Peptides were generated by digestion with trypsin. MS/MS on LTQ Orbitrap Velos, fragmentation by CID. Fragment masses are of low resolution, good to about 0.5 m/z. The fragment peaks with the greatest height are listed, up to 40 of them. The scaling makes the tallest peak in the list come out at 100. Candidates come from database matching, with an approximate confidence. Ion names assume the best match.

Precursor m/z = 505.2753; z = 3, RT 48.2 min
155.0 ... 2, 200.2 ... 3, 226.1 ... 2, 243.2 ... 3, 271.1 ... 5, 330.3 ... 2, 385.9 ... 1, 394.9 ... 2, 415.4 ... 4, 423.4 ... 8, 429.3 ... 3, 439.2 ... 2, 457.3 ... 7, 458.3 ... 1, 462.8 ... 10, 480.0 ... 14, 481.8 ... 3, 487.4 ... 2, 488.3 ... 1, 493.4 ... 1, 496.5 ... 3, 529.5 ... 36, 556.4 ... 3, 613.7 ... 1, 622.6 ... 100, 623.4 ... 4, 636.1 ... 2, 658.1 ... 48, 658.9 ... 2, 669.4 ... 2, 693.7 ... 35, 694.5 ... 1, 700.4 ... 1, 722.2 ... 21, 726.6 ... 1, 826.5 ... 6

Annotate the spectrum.
330.3 [y5(2+)] | 394.9 [y6(2+)] | 423.4 [y7(2+)] | 480.0 [y8(2+)] | 529.5 [y9(2+)] | 622.6 [y10(2+)] | 658.1 [y11(2+)] | 693.7 [y12(2+)] | 462.8 [y12(3+)] | 722.2 [y13(2+)] | 481.8 [y13(3+)] | 200.2 [b3] | 457.3 [b5] | 556.4 [b6] | 669.4 [b7] | 243.2 [a4] | 429.3 [a5] | 458.3 [b5 isotope]

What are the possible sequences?
#1 AGAAWVIGELKENR | almost certain

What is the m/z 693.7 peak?
m/z 693.7 is labelled y12(2+), which refers to the last 12 residues (AAWVIGELKENR), charge 2+.

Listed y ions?
y5, y6, y7, y8, y9, y10, y11, y12 and y13.

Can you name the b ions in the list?
b3, b5, b6 and b7.